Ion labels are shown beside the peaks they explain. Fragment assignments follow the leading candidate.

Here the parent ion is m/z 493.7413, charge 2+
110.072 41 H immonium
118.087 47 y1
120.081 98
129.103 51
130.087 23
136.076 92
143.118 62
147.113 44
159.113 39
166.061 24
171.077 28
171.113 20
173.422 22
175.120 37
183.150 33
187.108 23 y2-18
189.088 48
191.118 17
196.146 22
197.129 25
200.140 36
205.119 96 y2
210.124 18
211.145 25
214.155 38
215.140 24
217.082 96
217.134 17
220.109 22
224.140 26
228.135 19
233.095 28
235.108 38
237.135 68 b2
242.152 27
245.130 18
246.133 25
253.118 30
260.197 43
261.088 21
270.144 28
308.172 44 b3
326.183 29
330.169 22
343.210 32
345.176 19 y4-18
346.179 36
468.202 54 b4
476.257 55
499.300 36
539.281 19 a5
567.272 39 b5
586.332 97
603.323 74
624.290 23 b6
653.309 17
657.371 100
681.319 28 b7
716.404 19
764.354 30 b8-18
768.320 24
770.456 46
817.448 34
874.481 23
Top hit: VHAC(+57.02)VGGTSV
Confidence: 99%
Could also be: none in contention
Modifications: carbamidomethylation on C4 | Chemical formula: C40H67N13O14S | Calculated mass: 985.4651 Da | Intensity explained: 22% | Backbone bonds with an ion: 8 of 9 | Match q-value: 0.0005 | Neutral mass: 985.468 Da

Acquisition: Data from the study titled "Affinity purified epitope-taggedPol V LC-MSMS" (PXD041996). Sample from Arabidopsis thaliana. The sample: strain: T87 cell line; material: cultured cells; genotype: stably expressing 3xFLAG-10xHis-NRPE1 and GFP; extract: anti-FLAG affinity purified Pol V complex; medium: JPL3 medium. The proteins had been digested by trypsin. Spectra were acquired by HCD fragmentation; the instrument was Q Exactive.